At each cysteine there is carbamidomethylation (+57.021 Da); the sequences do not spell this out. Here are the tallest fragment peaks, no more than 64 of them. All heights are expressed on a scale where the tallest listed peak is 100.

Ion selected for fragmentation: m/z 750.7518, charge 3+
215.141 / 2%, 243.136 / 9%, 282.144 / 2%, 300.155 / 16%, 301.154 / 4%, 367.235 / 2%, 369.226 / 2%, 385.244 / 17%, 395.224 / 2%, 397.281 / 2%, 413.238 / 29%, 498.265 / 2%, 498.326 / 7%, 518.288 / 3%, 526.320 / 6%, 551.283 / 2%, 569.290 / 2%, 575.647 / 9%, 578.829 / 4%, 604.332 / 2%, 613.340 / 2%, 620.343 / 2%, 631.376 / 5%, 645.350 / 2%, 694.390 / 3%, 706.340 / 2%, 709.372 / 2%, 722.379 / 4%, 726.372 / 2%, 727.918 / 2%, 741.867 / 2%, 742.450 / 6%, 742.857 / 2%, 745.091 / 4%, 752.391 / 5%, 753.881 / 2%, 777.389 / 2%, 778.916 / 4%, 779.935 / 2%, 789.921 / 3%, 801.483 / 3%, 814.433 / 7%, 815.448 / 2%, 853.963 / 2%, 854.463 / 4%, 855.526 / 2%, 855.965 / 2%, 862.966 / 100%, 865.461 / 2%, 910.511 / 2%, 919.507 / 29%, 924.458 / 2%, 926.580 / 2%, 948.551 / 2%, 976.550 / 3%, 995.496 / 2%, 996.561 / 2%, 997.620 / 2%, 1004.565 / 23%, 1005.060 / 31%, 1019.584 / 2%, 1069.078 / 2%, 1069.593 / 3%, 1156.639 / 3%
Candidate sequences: {"LEGIIPAIESAHAFAVLDQKK": "very strong"}
Calculated monoisotopic mass: 2249.2420 Da | Bond coverage: 14 of 20 | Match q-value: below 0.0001
Peak assignments: a2 215.14, b2 243.14, b3-H2O 282.14, b3 300.16, a4 385.24, b4-H2O 395.22, b4 413.24, a5 498.33, y4 518.29, b5 526.32, int PAIESA 569.29, y10++ 578.83, y5 631.38, y13++ 722.38, p-NH3+++ 745.09, y14++ 778.92, y7 801.48, y15++ 814.43, y16-H2O++ 853.96, y16-NH3++ 854.46, y16++ 862.97, y17-H2O++ 910.51, y17++ 919.51, y8 948.55, y19++ 1004.57, y19++ M+1 1005.06, y9 1019.58, y20++ 1069.08, y10 1156.64

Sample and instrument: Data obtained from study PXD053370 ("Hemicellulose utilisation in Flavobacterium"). Derived from Flavobacterium sp. F52. Experimental condition: material: whole cells; medium: minimal A medium with glucose. Digested with trypsin. Source instrument: Orbitrap Fusion.